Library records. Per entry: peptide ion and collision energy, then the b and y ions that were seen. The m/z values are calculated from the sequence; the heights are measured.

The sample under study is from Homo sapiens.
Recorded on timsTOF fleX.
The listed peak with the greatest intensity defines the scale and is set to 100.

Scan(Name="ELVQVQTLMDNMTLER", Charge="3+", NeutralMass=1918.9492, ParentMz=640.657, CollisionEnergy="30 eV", data=[(649.334, 43, "y5"), (676.321, 88, "y11^2+"), (763.377, 59, "y6"), (878.404, 90, "y7"), (911.520, 43, "b8"), (1009.444, 100, "y8")])

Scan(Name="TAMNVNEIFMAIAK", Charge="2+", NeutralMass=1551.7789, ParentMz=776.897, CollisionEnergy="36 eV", data=[(760.329, 73, "b7"), (922.507, 47, "y8"), (1020.482, 54, "b9"), (1036.550, 100, "y9"), (1135.618, 31, "y10")])

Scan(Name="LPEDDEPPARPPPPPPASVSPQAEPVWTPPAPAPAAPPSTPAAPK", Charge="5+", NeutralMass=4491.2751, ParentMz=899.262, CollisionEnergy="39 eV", data=[(552.806, 11, "y12^2+"), (768.425, 58, "y8"), (769.422, 12, "y17^2+"), (803.399, 22, "b15^2+"), (851.925, 14, "b16^2+"), (865.478, 45, "y9"), (887.444, 45, "b17^2+"), (912.986, 13, "y19^2+"), (930.960, 52, "b18^2+"), (936.515, 100, "y10"), (980.494, 28, "b19^2+"), (1011.046, 11, "y21^2+"), (1024.010, 87, "b20^2+"), (1075.568, 26, "y22^2+"), (1104.605, 47, "y12"), (1120.527, 60, "b10"), (1136.566, 11, "b22^2+"), (1236.606, 45, "b24^2+")])